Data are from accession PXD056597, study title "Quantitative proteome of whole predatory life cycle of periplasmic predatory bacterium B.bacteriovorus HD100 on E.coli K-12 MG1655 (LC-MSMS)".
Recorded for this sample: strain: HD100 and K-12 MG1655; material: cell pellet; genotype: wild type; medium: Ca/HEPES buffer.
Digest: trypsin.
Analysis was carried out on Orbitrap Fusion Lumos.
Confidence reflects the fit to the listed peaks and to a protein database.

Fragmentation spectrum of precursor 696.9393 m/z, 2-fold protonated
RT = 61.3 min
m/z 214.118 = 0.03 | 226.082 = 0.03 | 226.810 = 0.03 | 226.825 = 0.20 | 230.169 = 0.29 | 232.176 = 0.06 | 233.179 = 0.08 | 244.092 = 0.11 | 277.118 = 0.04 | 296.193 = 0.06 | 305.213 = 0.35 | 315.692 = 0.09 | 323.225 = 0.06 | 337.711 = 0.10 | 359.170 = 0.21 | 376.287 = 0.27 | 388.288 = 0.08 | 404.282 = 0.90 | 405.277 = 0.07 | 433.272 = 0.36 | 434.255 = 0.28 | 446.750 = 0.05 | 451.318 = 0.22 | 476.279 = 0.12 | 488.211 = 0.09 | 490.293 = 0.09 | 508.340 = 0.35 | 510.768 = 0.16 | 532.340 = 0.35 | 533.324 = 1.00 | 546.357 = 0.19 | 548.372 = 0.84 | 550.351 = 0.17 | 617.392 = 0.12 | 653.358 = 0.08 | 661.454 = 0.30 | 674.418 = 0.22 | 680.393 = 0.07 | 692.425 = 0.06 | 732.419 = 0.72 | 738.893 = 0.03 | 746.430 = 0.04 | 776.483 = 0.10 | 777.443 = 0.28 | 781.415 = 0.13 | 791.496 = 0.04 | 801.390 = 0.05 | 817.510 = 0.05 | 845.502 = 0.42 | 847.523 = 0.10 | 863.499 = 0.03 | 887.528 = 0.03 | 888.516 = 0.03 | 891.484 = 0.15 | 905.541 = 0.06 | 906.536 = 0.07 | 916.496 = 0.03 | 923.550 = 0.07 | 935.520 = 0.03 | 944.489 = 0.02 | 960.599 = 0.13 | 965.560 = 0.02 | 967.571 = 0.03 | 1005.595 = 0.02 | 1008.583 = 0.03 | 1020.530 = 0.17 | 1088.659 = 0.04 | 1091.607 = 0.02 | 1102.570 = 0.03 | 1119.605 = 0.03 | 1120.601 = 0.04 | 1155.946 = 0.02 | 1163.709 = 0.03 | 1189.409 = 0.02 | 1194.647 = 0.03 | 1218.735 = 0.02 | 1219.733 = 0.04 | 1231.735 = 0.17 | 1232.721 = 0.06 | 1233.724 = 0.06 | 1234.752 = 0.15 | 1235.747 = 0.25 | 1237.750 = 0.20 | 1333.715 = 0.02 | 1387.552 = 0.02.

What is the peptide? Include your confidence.
[TMTpro]-QLADLPK[TMTpro] (prob. 99%)

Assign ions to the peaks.
ion	m/z
y1	451.318
y2	548.372
y3	661.454
y4	776.483
y5	847.523
y6	960.599
b1	433.272
b2	546.357
b3	617.392
b4	732.419
b5	845.502
a1	405.277
a5	817.510
tag ion	305.213

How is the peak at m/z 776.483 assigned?
At m/z 776.483 the ion is y4, which denotes the last 4 residues (DLPK), charge 1+.

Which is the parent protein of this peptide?
Aminopeptidase (AZI85_14085, A0A150WUX3), residues 161 to 167 (not unique: other genes encoding it, 1).

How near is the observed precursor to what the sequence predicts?
Theory gives m/z 696.9389; the error is then +0.5 ppm.

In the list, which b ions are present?
b1, b2, b3, b4 and b5.